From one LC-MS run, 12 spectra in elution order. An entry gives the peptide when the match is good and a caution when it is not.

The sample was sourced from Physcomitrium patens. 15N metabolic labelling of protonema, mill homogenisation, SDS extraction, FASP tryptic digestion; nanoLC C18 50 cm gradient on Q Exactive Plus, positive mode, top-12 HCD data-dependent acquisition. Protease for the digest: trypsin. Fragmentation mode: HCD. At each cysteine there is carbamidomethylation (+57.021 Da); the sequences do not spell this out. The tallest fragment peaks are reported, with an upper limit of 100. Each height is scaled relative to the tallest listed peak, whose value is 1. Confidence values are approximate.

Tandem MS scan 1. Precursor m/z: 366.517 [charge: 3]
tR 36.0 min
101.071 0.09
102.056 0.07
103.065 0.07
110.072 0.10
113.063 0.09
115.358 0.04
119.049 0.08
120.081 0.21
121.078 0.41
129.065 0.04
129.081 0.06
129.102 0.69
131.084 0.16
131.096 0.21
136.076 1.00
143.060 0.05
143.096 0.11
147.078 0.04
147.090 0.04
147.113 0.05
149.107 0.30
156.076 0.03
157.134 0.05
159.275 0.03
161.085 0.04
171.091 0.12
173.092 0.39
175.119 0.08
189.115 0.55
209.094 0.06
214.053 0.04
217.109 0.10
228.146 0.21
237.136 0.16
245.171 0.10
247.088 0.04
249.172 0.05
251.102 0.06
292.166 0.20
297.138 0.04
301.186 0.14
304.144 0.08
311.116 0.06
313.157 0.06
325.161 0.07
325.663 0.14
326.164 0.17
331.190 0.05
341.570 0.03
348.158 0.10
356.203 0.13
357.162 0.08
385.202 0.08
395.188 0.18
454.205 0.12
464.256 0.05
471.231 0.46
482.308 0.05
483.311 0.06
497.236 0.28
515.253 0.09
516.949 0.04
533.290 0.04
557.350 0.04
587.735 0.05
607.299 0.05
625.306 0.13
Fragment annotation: {"imm(Q)": 101.071, "imm(Y)": 136.076, "y2": 173.092, "b2": 228.146, "y3": 301.186, "b3": 356.203, "b4-17": 454.205, "y4": 464.256, "b4": 471.231}
Rank 1: RAQDYYKPG
Probability: 0.99
Next best: nothing close

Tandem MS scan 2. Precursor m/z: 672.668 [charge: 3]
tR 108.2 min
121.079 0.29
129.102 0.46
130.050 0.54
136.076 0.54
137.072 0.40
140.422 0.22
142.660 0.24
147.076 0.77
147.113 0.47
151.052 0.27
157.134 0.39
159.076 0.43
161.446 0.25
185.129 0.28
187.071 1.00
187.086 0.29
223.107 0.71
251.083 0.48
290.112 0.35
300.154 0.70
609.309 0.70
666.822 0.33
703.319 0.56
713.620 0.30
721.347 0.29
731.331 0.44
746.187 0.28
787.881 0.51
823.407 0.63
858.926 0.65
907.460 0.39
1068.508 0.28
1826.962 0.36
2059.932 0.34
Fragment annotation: {"y1-18": 129.102, "y1": 147.113, "a2": 159.076, "b2": 187.071, "b3": 300.154, "y11^2+": 609.309, "y12^2+": 666.822, "y13^2+": 731.331, "y14^2+": 787.881, "y15^2+": 823.407, "y16^2+": 858.926}
Rank 1: GEIAAIEN(+0.98)GEASREDNVLK
Probability: 0.90
Next best: nothing close

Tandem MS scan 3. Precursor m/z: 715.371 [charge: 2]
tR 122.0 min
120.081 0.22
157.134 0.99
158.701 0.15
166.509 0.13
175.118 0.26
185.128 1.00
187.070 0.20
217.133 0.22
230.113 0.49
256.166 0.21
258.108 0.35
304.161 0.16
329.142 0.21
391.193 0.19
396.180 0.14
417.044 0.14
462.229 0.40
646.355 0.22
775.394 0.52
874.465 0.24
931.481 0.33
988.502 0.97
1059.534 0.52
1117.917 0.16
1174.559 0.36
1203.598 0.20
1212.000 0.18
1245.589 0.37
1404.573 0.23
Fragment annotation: {"a2": 157.134, "y1": 175.118, "b2": 185.128, "int AD": 187.070, "b3": 256.166, "int ADA": 258.108, "y2": 304.161, "y3": 391.193, "y4": 462.229, "y6": 646.355, "y7": 775.394, "y8": 874.465, "y9": 931.481, "y10": 988.502, "y11": 1059.534, "y12": 1174.559, "y13": 1245.589}
Rank 1: AIADAGGVEALASER
Probability: 0.99
Next best: nothing close

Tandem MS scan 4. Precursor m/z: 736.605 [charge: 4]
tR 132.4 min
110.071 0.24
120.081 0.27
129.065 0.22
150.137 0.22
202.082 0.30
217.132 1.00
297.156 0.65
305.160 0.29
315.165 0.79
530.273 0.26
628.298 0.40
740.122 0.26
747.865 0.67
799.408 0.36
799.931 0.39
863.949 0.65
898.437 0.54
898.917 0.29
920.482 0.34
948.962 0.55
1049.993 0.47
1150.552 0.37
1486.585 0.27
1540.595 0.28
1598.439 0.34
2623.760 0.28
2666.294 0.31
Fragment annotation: {"imm(H)": 110.071, "imm(F)": 120.081, "b2": 202.082, "b3-18": 297.156, "b3": 315.165, "y13^2+": 747.865, "y16^2+": 898.437, "y17^2+": 948.962, "y19^2+": 1049.993}
Rank 1: NSILTDEATTTEATPFHFGSGHVQPER at M+1
Probability: 0.60
Next best: something unlisted - 0.40

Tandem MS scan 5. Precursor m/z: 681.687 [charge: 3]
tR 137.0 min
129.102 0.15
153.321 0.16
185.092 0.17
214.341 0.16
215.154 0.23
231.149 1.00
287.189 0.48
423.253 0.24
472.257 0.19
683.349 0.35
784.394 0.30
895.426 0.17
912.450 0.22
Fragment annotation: {"y4": 472.257, "y6": 683.349, "y7": 784.394, "y8-17": 895.426, "y8": 912.450}
Rank 1: ATDEIVSVTTIQTPNPAER at M+1
Probability: 0.60
Next best: something unlisted - 0.40

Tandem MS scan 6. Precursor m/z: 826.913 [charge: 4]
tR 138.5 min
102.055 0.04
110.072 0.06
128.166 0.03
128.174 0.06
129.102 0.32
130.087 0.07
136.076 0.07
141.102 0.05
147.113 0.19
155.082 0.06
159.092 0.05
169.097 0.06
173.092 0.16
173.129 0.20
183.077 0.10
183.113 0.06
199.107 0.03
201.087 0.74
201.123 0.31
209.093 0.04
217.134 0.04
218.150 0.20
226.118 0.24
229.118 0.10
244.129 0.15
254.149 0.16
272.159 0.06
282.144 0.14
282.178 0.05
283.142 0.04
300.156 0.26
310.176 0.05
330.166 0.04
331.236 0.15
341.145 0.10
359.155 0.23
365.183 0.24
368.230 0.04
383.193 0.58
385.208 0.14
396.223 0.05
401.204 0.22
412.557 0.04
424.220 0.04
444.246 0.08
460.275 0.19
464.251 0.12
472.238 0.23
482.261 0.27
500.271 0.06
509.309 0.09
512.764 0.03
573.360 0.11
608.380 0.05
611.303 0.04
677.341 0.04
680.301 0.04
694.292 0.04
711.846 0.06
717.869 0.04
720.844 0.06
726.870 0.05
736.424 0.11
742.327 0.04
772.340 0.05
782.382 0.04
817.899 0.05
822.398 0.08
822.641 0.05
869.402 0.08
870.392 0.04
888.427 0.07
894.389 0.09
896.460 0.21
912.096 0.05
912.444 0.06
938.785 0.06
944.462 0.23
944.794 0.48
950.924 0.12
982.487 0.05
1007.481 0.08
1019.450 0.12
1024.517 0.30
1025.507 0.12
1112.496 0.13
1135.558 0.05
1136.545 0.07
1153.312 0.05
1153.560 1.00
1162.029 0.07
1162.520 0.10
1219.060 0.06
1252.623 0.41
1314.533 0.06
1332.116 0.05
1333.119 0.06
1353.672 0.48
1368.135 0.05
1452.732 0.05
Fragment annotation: {"imm(E)": 102.055, "imm(H)": 110.072, "y1-18": 129.102, "y1-17": 130.087, "imm(Y)": 136.076, "y1": 147.113, "imm(W)": 159.092, "b2-18": 226.118, "b2": 244.129, "int PAGG": 283.142, "y2": 310.176, "b3-18": 341.145, "b3": 359.155, "int PAGGL": 396.223, "y3": 424.220, "a4": 444.246, "b4": 472.238, "b10-17^2+": 482.261, "int PAGGLL": 509.309, "y13^2+": 772.340, "y6": 782.382, "y7": 869.402, "y23^3+": 888.427, "y15^2+": 894.389, "y24^3+": 912.096, "y25^3+": 944.462, "y25^3+ iso1": 944.794, "y16^2+": 950.924, "y17^2+": 1019.450, "y18^2+": 1112.496, "y19^2+": 1162.029, "b23-17^2+": 1252.623, "y11": 1314.533, "y23^2+": 1332.116}
Rank 1: DKDLPAGGLLVWHIDETKDDNTSEQTNYK at M+2
Probability: 0.90
Next best: nothing close

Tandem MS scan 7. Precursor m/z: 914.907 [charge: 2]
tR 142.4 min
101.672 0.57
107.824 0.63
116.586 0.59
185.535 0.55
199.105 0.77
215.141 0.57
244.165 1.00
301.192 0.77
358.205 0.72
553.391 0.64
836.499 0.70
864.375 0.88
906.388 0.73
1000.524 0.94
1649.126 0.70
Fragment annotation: {"b2": 199.105, "y2": 244.165, "y3": 301.192, "y4": 358.205}
Rank 1: TPEM(+15.99)DNQASFWFGGPK at M+1
Probability: 0.75
Next best: something unlisted - 0.25

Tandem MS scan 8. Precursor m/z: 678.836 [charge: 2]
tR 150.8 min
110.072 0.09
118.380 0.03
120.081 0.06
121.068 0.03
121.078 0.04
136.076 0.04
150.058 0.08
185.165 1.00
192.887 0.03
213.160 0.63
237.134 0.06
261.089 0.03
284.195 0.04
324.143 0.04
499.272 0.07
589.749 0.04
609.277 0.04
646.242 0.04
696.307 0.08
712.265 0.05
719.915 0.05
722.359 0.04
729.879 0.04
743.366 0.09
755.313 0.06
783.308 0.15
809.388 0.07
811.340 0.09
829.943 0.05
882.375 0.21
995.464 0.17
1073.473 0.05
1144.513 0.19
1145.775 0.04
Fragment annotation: {"imm(H)": 110.072, "y1": 150.058, "a2": 185.165, "b2": 213.160, "int HV": 237.134, "b3": 284.195, "y4": 499.272, "b9": 995.464, "y9": 1073.473, "y10": 1144.513}
Rank 1: VLADSGEWHVIM
Probability: 0.80
Next best: something unlisted - 0.20

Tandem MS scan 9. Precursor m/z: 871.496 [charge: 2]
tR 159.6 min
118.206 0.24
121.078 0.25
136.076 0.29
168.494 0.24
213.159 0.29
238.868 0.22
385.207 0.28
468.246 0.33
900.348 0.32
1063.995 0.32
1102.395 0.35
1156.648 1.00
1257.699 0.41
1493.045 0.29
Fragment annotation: {"b2": 213.159, "b4": 385.207, "y11": 1156.648, "y12": 1257.699}
Rank 1: VIDGVTPAVLQETLTGK at M+1
Probability: 0.90
Next best: nothing close

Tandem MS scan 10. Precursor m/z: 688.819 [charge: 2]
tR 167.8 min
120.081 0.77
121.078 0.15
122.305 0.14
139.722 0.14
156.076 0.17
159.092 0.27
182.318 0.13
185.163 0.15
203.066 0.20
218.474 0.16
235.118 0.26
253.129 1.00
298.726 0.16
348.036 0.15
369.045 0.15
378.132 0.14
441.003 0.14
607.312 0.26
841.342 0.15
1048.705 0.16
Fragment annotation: {"imm(F)": 120.081, "y1": 156.076, "imm(W)": 159.092, "b2": 203.066, "y2-18": 235.118, "y2": 253.129, "y6": 607.312}
Rank 1: SDFSWFGPSLPH
Probability: 0.85
Next best: something unlisted - 0.15

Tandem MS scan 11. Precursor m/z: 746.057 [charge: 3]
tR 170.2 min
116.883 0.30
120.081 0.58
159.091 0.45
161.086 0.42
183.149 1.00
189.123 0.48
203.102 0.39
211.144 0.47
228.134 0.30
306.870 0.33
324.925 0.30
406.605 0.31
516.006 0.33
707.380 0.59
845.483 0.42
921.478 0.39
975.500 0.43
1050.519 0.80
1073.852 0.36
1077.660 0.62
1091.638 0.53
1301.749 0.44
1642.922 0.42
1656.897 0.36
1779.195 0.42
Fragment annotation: {"imm(F)": 120.081, "b2": 228.134, "y6": 707.380, "y8": 921.478, "b8": 975.500, "y9": 1050.519}
Rank 1: NLDKPFLM(+15.99)PIEDVFSIQGR at M+1
Probability: 0.90
Next best: nothing close

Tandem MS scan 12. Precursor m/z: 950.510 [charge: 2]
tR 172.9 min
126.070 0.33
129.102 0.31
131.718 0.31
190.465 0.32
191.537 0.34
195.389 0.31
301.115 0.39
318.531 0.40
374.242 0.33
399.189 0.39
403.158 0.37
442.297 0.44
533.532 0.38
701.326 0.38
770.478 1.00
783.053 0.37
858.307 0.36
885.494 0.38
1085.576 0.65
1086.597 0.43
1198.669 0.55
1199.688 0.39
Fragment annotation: {"y1-18": 129.102, "y3": 374.242, "int DPSV": 399.189, "b6": 701.326, "y7": 770.478, "y8": 885.494, "y10": 1085.576, "y11": 1198.669}
Rank 1: ANLCELLEADPSVINLK at M+1
Probability: 0.90
Next best: nothing close